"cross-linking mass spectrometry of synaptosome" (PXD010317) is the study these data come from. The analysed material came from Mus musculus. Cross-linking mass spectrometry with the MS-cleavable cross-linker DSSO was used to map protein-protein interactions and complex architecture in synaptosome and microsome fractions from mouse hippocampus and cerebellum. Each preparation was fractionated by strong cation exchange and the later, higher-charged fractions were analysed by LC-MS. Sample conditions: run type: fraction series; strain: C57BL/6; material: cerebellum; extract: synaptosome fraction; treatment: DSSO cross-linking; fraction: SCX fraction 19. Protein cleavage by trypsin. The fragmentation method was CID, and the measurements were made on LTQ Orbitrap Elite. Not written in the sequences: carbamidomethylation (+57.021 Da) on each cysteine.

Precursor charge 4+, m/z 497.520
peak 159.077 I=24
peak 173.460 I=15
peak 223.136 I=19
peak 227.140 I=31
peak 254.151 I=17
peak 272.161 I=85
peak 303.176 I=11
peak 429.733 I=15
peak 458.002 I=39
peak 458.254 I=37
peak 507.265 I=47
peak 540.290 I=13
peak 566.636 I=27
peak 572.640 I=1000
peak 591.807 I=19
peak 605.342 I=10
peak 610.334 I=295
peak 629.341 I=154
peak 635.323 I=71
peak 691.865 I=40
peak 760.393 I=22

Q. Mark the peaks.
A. 223.136: y3++, 591.807: y10++, 635.323: y11++, 691.865: y12++, 760.393: y13++, 507.265: y13+++, 540.290: y14+++, 572.640: y15+++, 429.733: y15++++, 610.334: y16+++, 458.002: y16++++, 629.341: y17+++, 159.077: b2, 272.161: b3, 605.342: b6, 303.176: b6++, 254.151: b3-H2O, 458.254: y16++++ M+1

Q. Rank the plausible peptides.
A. TGLPVHISGFFGLTDNRR [0.99]